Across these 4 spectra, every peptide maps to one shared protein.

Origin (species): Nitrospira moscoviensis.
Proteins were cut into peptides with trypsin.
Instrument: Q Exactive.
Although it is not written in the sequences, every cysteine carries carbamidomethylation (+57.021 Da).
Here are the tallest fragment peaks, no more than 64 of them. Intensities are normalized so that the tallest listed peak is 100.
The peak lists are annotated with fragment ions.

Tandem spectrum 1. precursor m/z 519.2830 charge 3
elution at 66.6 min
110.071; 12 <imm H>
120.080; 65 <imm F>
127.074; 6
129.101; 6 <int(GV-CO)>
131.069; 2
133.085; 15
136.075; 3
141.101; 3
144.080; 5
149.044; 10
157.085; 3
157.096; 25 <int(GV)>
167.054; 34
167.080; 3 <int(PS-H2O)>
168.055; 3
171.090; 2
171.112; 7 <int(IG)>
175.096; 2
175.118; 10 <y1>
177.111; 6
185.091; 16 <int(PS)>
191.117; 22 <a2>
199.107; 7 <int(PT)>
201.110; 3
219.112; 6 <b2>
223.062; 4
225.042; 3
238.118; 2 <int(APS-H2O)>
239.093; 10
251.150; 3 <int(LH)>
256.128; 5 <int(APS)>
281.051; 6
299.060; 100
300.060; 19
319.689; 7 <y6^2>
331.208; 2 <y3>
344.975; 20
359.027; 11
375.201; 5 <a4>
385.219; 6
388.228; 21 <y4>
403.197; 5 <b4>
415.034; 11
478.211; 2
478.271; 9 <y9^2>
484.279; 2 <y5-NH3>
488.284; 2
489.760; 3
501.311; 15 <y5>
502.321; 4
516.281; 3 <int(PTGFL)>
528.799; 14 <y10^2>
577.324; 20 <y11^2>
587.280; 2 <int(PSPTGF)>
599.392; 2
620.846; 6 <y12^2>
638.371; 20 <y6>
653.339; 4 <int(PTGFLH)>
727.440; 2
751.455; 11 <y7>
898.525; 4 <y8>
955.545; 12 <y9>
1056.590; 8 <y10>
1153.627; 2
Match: FAPSPTGFLHIGGVR (confidence 99%)

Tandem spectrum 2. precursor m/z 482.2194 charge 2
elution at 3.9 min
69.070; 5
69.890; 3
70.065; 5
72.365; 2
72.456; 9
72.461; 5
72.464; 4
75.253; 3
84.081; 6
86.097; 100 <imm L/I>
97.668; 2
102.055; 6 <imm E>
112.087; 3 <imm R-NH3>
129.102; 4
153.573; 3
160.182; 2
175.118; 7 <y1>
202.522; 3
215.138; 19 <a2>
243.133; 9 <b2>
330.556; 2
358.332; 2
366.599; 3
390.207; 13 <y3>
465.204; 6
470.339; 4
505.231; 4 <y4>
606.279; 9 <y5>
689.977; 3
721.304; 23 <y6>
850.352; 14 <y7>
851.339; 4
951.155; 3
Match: IEDTDQSR (confidence 99%)

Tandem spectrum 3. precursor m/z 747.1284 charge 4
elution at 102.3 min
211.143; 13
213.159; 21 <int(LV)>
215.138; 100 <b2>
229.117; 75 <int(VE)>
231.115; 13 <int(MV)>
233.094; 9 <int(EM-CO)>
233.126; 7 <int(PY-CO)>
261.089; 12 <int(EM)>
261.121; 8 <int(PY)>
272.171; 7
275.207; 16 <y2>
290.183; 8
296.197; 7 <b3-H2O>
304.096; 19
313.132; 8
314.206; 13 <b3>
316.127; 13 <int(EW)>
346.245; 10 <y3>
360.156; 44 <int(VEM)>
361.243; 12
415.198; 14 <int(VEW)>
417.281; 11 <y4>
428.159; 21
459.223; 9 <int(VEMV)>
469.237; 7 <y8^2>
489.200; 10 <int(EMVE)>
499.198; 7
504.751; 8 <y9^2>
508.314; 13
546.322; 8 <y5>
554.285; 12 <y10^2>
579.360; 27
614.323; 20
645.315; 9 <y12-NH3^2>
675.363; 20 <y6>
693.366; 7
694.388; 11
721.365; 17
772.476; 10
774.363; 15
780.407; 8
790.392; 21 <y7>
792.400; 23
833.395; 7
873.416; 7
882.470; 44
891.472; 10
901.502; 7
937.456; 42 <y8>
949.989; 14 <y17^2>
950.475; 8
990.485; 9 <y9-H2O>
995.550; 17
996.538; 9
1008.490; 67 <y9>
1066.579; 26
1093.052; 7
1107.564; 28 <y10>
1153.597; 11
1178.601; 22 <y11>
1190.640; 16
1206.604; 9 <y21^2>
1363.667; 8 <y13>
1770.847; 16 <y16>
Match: TLVEMVEWVKPYFGQAVAFDEEAAKK (confidence 99%)

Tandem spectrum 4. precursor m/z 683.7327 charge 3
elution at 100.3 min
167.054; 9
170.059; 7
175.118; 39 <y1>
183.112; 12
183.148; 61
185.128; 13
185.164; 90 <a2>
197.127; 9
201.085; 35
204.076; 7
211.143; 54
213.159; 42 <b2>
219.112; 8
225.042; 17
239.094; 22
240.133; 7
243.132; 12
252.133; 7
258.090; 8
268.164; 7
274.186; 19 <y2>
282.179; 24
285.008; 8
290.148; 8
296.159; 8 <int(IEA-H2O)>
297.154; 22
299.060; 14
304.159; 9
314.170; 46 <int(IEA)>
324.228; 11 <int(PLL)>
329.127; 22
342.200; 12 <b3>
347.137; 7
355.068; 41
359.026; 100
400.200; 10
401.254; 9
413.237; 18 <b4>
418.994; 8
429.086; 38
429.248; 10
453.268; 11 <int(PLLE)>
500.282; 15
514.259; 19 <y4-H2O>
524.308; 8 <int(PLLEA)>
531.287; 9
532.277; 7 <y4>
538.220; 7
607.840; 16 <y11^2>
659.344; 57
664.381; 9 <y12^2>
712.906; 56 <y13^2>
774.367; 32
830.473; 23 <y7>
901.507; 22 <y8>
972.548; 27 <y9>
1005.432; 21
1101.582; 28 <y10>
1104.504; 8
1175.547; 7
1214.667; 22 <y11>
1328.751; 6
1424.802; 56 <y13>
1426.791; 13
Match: VIEALVPLLEAAGLKEEVR (confidence 99%)

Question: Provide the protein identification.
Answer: Glutamate--tRNA ligase (gltX, A0A0K2GIC9).

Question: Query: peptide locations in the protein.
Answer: FAPSPTGFLHIGGVR (8-22), IEDTDQSR (42-49), VIEALVPLLEAAGLKEEVR (319-337), TLVEMVEWVKPYFGQAVAFDEEAAKK (357-382).

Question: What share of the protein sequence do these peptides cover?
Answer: Of 471 residues, they cover 68 (14%).